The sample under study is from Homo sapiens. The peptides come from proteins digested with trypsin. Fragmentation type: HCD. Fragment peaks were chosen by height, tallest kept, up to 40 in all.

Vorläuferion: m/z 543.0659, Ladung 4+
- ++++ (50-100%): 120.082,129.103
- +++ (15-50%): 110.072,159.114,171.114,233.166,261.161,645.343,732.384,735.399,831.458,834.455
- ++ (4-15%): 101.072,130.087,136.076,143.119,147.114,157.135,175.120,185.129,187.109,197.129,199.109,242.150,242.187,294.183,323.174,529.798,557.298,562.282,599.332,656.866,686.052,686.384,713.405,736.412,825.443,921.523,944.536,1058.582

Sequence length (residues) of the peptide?
It contains 18 residues.

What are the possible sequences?
LFLKPTPNTVHYILTHFK
Confidence: confident

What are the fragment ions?
y1-H2O+ 129.10 | Imm-F 120.08 | a2+ 233.17 | y12++ 735.40 | Imm-H 110.07 | y14++ 834.46 | int(PT-CO) 171.11 | b2+ 261.16 | Imm-Y 136.08 | y7+ 921.52 | int(LK) 242.19 | y17+++ M+1 686.38 | y2+ 294.18 | y8+ 1058.58 | int(PT) 199.11 | y1+ 147.11 | y1-NH3+ 130.09 | y17+++ 686.05 | y14-H2O++ 825.44 | y8++ 529.80 | y15+++ 599.33

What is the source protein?
Prostaglandin G/H synthase 2 (PTGS2, P35354), residues 65 to 82.